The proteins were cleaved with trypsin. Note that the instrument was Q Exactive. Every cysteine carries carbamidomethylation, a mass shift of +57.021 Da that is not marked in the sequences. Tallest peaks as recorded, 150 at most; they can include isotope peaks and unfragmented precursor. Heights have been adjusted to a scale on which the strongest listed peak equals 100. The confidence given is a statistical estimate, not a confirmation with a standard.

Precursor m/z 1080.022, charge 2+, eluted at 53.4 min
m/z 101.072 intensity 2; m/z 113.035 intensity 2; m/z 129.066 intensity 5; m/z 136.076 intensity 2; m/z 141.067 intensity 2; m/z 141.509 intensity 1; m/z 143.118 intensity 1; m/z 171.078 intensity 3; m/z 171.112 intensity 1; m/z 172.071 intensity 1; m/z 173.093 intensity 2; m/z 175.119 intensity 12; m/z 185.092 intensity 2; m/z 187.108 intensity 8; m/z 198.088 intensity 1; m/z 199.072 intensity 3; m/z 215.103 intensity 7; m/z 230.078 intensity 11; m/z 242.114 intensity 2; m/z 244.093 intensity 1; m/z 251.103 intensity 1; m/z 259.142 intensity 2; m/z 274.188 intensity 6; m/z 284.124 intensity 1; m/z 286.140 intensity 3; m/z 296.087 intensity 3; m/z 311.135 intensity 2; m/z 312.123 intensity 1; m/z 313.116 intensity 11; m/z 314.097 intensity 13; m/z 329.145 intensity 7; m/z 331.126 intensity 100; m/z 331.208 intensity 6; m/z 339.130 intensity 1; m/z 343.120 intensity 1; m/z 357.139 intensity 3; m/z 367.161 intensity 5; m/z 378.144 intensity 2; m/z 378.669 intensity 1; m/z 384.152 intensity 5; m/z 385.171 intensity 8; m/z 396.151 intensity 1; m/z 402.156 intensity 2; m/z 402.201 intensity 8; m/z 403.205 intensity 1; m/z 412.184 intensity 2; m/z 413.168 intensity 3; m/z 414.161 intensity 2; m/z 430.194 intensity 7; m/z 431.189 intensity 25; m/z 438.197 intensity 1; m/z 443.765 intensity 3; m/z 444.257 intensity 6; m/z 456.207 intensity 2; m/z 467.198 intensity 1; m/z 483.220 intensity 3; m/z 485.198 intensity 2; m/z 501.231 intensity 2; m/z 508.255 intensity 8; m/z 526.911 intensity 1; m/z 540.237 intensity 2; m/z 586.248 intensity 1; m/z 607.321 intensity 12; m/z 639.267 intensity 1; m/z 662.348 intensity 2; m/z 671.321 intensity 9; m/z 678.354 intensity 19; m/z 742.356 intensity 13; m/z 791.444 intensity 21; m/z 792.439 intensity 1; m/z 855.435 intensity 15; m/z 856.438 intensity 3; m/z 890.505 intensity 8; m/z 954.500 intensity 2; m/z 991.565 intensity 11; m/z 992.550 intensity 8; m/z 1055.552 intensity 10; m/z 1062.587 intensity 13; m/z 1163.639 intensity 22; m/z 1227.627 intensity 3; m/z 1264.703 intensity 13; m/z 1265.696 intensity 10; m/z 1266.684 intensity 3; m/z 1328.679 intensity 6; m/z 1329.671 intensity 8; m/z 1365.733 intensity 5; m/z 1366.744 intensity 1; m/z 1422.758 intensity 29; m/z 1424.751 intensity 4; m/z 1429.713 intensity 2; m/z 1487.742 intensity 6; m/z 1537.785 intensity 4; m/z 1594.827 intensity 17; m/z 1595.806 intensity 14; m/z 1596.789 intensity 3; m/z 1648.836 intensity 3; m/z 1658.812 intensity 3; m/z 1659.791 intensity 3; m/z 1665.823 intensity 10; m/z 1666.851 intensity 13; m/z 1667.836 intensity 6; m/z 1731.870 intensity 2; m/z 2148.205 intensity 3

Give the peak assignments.
175.12 is y1 +R, 274.19 is y2 +V, 508.26 is y4 +SM[+15.9949], 671.32 is y5 +Y, 742.36 is y6 +A, 855.44 is y7 +L, 954.50 is y8 +V, 1055.55 is y9 +T, 1227.63 is y11 +TA, 1328.68 is y12 +T, 1658.81 is y16, 331.13 is b3 +TND, 430.19 is b4 +V, 501.23 is b5 +A, 444.26 is y4-CH4SO, 607.32 is y5-CH4SO, 678.35 is y6-CH4SO, 791.44 is y7-CH4SO, 890.51 is y8-CH4SO, 991.57 is y9-CH4SO, 1163.64 is y11-CH4SO, 1365.73 is y13-CH4SO, 1422.76 is y14-CH4SO, 1537.79 is y15-CH4SO, 198.09 is b2-H2O, 199.07 is b2-NH3, 313.12 is b3-H2O, 314.10 is b3-NH3, 412.18 is b4-H2O, 413.17 is b4-NH3, 483.22 is b5-H2O, 540.24 is b6-H2O, 402.20 is a4, 230.08 is internal GDG, 244.09 is internal AGD, 286.14 is internal DVA, 329.15 is internal NDV, 136.08 is Y immonium, 403.21 is a4 isotope, 856.44 is y7 isotope, 1329.67 is y12 isotope, 1366.74 is y13-CH4SO isotope

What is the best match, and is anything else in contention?
TNDVAGDGTTTATVLAYSM[+15.9949]VR - confident

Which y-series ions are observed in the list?
y1, y2, y4, y5, y6, y7, y8, y9, y11, y12 and y16.

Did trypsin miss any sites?
It has none.